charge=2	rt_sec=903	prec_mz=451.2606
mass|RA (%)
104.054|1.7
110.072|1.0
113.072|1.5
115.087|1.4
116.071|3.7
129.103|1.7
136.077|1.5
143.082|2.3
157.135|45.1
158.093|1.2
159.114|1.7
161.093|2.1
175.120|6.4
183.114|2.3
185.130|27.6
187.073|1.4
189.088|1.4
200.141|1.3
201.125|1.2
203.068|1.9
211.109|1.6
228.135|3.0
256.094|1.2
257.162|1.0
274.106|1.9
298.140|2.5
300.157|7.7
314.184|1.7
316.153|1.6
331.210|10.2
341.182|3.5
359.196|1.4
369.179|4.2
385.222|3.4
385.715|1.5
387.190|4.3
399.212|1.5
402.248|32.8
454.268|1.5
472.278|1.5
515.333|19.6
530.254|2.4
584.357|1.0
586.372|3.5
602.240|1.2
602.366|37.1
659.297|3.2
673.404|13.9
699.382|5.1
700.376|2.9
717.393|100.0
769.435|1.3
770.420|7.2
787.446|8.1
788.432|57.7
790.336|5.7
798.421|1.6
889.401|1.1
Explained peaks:
175.120  y1
331.210  y3
402.248  y4
515.333  y5
602.366  y6
717.393  y7
359.196  y7++
788.432  y8
185.130  b2
300.157  b3
387.190  b4
158.093  y1-NH3
257.162  y2-NH3
314.184  y3-NH3
385.222  y4-NH3
584.357  y6-H2O
699.382  y7-H2O
770.420  y8-H2O
385.715  y8-H2O++
369.179  b4-H2O
157.135  a2
183.114  int(SL-H2O)
187.073  int(AD)
201.125  int(SL)
203.068  int(DS)
228.135  int(AGV)
256.094  int(ADS-H2O)
274.106  int(ADS)
298.140  int(DSL-H2O)
316.153  int(DSL)
Peptide call: LADSLAGVR
Posterior probability: 99%
Next best: none close
Monoisotopic mass: 900.5029 Da; Share of listed intensity explained: 84%; Bonds covered: 7 of 8; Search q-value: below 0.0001; Protein: D-alanine aminotransferase (DEACI_1381, A0A8S0VWN3); Precursor neutral mass: 900.507 Da; Order not fixed by the main ion series: G7-V8
Probably co-isolated: STGMSVMEMSHR/3 at m/z 451.53, with b2 189.088, y3 399.212, y4 530.254, y5 659.297, y6 790.336, y7 889.401

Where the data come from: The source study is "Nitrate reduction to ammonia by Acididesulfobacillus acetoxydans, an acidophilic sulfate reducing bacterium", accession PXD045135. The sample material stems from Acididesulfobacillus acetoxydans. Cells sonicated, proteins reduced, alkylated, captured by protein aggregation capture, trypsin digested, C8 cleanup; nanoLC EASY-nLC1000 C18 50 min gradient, Orbitrap Exploris 480 DDA, MaxQuant LFQ. Sample details: strain: DSM 29876; material: cells; medium: anoxic basal medium with glycerol and yeast extract; time: mid-exponential phase; treatment: nitrate as electron acceptor (20 mM nitrate). The enzyme used for digestion was trypsin. The spectra come from Orbitrap Exploris 480, and fragmentation was by HCD.